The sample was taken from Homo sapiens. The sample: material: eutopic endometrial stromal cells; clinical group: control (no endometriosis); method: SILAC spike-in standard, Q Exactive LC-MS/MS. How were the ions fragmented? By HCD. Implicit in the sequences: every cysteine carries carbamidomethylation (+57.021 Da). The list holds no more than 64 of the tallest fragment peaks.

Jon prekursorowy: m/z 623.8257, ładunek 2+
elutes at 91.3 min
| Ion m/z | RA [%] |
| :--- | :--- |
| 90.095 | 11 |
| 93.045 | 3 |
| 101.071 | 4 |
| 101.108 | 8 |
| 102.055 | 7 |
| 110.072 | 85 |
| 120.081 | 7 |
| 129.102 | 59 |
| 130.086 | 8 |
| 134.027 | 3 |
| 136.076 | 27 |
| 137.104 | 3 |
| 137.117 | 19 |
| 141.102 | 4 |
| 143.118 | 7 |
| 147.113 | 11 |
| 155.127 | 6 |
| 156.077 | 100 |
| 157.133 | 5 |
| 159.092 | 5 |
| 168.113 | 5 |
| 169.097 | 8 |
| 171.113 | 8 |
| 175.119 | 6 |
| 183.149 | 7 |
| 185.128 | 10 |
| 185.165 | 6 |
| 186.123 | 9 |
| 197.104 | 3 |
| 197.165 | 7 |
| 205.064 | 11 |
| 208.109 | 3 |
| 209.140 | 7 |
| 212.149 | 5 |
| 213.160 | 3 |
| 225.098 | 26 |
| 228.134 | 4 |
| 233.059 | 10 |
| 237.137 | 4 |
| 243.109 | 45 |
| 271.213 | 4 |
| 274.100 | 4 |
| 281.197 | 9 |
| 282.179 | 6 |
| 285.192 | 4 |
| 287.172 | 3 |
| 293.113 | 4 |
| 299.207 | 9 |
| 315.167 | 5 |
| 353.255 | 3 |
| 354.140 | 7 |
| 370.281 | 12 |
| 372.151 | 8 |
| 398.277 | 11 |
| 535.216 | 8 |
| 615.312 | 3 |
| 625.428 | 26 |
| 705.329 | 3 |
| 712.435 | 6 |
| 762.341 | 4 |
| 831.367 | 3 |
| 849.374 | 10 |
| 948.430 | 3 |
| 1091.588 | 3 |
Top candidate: KGLVSGGLYESH
P(correct): 99%
Error: +1.2 ppm
Intensity explained: 63%
Bond coverage: 8 of 11
From protein: Cathepsin B (CTSB, P07858)
Organism: Homo sapiens
Precursor neutral mass: 1245.637 Da
Residues whose order the peaks leave open: K1-G2, G6-L8
Identified fragments: 156.08 [y(1)]; 243.11 [y(2)]; 372.15 [y(3)]; 535.22 [y(4)]; 762.34 [y(7)]; 849.37 [y(8)]; 186.12 [b(2)]; 299.21 [b(3)]; 398.28 [b(4)]; 712.44 [b(8)]; 225.10 [y(2)-H2O]; 354.14 [y(3)-H2O]; 831.37 [y(8)-H2O]; 168.11 [b(2)-H2O]; 169.10 [b(2)-NH3]; 281.20 [b(3)-H2O]; 282.18 [b(3)-NH3]; 101.11 [a(1)]; 271.21 [a(3)]; 370.28 [a(4)]; 615.31 [prec-NH3^2+]; 143.12 [int. GL-CO]; 171.11 [int. GL]; 185.17 [int. LV-CO]; 213.16 [int. LV]; 228.13 [int. GGL]; 293.11 [int. YE]; 315.17 [int. SGGL]; 102.06 [Imm-E]; 110.07 [Imm-H]; 136.08 [Imm-Y]